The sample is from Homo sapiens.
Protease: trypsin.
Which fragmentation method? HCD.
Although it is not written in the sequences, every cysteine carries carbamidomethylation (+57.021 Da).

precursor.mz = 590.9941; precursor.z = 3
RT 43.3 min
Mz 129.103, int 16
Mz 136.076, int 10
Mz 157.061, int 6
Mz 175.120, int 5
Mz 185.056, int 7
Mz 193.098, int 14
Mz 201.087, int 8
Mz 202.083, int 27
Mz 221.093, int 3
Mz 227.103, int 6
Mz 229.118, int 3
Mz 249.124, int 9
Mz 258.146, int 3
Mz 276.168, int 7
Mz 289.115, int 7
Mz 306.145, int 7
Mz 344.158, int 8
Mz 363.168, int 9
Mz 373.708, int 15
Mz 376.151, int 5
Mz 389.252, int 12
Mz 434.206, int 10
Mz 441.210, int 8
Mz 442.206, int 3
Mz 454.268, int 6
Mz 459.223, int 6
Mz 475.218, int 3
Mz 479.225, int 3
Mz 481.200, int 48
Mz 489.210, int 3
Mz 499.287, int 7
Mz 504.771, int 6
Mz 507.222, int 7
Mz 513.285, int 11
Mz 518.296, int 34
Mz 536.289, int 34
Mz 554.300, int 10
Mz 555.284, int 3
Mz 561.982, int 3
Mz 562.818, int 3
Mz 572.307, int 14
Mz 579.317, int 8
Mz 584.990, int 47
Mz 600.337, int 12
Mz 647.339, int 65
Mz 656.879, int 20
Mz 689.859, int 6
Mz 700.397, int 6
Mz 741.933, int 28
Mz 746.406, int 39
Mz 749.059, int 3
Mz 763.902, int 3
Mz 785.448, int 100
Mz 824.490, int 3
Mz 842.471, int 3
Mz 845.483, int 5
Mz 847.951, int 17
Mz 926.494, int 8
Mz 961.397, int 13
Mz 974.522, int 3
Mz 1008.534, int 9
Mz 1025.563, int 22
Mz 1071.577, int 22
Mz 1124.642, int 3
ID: SNSK[Acetyl]LKPEVVEELTR
ID confidence: confident
Next best: -
Formula: C76H131N21O27 | Mass error: +4.6 ppm | Explained intensity: 73% | Cleavages seen: 14 of 14 | Protein: Neuronal calcium sensor 1 (NCS1, P62166) | Measured neutral mass: 1769.960 Da
Peak annotations:
175.120  y1
276.168  y2
389.252  y3
518.296  y4
647.339  y5
746.406  y6
373.708  y6++
845.483  y7
974.522  y8
1071.577  y9
536.289  y9++
600.337  y10++
656.879  y11++
741.933  y12++
785.448  y13++
842.471  y14++
561.982  y14+++
202.083  b2
289.115  b3
459.223  b4
572.307  b5
700.397  b6
926.494  b8
1025.563  b9
513.285  b9++
1124.642  b10
562.818  b10++
185.056  b2-NH3
441.210  b4-H2O
554.300  b5-H2O
555.284  b5-NH3
1008.534  b9-NH3
504.771  b9-NH3++
584.990  parent-H2O+++
227.103  int(PE)
229.118  int(EV)
258.146  int(SK[Acetyl])
454.268  int(KPEV)